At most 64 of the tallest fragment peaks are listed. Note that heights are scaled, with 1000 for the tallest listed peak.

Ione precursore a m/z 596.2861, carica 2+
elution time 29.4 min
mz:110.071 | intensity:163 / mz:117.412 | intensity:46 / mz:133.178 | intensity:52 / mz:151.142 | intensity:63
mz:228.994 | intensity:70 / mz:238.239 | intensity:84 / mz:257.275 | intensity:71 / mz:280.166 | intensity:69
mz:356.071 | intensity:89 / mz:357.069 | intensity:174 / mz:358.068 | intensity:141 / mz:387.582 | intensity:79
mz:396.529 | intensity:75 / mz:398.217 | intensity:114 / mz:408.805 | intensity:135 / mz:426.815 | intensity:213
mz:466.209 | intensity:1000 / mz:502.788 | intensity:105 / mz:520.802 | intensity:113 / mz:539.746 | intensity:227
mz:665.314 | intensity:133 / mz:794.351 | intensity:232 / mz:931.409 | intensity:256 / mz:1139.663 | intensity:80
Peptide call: IFHETSQSDK
Estimated confidence: fairly confident, 90%
Could also be: none found
Molecular formula: C51H78N14O19
Error: +0.7 ppm
Explained intensity: 56%
Bond coverage: 4 of 9
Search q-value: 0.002
Measured neutral mass: 1190.558 Da
Stretches of unproven order: T5-K10
Fragment annotation:
- y8 2+, 466.209
- y8, 931.409
- y7, 794.351
- y9 2+, 539.746
- immonium H, 110.071
- y6, 665.314
- b3, 398.217

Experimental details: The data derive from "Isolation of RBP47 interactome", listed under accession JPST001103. Species of origin: Arabidopsis thaliana. Recorded for this sample: material: leaf; extract: anti-GFP immunoprecipitate, on-bead tryptic digest. The digest was prepared with trypsin. Measured on LTQ Orbitrap.